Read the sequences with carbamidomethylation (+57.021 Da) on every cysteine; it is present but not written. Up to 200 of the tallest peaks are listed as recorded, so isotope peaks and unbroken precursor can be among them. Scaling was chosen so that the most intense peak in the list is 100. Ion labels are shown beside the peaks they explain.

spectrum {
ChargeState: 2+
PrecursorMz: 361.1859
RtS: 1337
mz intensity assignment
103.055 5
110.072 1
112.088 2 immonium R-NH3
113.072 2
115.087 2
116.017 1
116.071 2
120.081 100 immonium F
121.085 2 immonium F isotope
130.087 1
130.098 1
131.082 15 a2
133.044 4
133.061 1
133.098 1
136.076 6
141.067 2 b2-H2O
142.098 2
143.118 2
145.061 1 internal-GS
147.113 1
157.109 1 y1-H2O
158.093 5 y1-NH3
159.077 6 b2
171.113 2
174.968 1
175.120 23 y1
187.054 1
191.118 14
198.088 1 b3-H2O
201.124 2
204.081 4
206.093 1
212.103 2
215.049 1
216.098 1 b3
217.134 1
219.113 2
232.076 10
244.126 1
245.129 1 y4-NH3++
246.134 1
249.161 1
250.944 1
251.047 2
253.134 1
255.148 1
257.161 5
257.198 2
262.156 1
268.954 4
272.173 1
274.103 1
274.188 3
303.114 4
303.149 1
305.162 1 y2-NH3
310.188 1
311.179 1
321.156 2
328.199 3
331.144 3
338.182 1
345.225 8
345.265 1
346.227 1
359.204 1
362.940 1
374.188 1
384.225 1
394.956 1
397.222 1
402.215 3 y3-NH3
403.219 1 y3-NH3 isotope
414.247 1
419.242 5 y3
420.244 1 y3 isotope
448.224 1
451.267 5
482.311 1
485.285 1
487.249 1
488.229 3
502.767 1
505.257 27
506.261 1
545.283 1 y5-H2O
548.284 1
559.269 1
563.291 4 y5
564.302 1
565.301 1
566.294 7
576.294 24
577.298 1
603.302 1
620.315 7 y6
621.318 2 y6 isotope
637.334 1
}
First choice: TGGSPFR
Confidence in the match: strong
Other possibilities: none in contention
Elemental formula: C31H48N10O10
Theoretical neutral mass: 720.3555 Da
Precursor error: +2.4 ppm
Matched intensity: 49%
Bonds covered: 5 of 6
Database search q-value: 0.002
Measured neutral mass: 720.357 Da

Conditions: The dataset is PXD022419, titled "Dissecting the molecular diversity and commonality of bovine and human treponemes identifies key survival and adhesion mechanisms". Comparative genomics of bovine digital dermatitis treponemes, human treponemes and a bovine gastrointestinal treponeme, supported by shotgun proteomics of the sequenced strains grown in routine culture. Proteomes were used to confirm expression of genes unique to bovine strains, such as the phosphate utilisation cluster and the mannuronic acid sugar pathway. Conditions of this sample: material: cell pellet. Protease: trypsin. Instrument = Q Exactive.